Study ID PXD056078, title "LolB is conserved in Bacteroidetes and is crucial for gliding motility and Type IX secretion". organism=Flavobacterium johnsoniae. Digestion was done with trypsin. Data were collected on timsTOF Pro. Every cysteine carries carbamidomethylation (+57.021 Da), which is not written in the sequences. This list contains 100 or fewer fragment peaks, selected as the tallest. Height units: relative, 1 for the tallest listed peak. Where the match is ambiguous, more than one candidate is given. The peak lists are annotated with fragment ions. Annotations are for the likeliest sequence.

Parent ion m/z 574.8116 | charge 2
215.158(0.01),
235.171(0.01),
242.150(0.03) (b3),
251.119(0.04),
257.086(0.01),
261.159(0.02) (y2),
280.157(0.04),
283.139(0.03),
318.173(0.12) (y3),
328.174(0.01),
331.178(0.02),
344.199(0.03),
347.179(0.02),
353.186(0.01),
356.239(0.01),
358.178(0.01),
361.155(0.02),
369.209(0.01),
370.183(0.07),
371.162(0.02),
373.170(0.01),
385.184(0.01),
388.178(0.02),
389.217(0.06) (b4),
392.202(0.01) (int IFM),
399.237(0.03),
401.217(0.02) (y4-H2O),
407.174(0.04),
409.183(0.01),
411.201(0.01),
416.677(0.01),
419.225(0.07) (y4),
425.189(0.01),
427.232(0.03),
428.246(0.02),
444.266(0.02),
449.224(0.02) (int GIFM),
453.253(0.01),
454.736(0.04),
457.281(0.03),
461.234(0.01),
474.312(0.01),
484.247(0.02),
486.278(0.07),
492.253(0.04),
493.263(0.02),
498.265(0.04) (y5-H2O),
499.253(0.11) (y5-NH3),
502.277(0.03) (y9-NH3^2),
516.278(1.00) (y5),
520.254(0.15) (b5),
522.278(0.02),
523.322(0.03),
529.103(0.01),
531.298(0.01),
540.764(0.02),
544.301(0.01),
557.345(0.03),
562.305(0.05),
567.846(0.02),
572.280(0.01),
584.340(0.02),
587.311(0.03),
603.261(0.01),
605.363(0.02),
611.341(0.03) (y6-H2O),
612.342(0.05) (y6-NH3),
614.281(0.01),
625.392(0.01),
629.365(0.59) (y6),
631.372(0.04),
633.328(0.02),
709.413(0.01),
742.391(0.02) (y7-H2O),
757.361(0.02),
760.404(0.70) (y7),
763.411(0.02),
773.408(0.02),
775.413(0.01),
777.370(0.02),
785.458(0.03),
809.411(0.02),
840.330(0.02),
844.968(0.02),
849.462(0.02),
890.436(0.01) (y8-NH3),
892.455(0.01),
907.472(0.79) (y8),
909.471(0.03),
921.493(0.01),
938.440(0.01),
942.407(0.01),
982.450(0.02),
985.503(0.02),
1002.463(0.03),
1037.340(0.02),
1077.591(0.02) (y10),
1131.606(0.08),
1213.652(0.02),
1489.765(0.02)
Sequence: AGIFMLPTGNK - 0.99
PTMs: none
Organism: Flavobacterium johnsoniae
Measured neutral mass: 1147.609 Da
Residues the ladder does not order: G2-I3, N10-K11